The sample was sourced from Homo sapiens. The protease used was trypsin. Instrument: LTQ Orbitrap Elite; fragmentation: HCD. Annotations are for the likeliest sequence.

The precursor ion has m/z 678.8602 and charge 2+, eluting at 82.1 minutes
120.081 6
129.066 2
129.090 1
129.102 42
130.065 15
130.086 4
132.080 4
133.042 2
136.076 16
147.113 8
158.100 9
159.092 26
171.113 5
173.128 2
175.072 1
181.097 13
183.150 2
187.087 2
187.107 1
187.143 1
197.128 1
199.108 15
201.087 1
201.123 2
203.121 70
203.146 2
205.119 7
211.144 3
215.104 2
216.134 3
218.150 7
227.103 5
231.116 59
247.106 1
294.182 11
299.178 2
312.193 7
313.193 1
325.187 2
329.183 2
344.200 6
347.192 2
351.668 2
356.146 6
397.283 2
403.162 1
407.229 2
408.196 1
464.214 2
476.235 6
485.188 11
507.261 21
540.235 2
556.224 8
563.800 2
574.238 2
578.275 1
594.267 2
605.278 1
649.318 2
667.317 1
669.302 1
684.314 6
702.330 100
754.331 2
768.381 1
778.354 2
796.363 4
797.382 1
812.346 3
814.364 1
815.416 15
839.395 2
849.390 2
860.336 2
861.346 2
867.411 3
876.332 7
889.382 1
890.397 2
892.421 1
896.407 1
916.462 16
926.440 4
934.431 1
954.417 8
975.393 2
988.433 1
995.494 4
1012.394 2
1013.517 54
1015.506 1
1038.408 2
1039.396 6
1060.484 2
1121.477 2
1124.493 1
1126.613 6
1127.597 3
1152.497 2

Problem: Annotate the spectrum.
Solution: 129.102 is y1-18; 130.086 is y1-17; 147.113 is y1; 171.113 is int. PT-28; 181.097 is int. PT-18; 183.150 is int. LP-28; 199.108 is int. PT; 201.087 is int. EA; 201.123 is y2-17; 203.121 is a2; 211.144 is int. LP; 218.150 is y2; 227.103 is int. PE; 231.116 is b2; 294.182 is int. LPT-18; 312.193 is int. LPT; 329.183 is y3-18; 344.200 is b3; 347.192 is y3; 351.668 is y6^2; 356.146 is int. PEE; 476.235 is y4; 485.188 is int. PEEE; 507.261 is y9^2; 556.224 is int. PEEEA; 563.800 is y10^2; 605.278 is y5; 684.314 is y6-18; 702.330 is y6; 815.416 is y7; 916.462 is y8; 1013.517 is y9

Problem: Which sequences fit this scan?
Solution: {"MVLPTIPEEEAK": 0.99}

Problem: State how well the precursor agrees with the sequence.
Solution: Error in ppm: +3.8 (calculated m/z 678.8576).

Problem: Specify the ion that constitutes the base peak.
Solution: Ion y6 is the peak at m/z 702.330: the last 6 residues (PEEEAK), charge 1+.

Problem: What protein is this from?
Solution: Peroxiredoxin-6 (PRDX6, P30041), residues 188 to 199.

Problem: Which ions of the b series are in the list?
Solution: b2 and b3.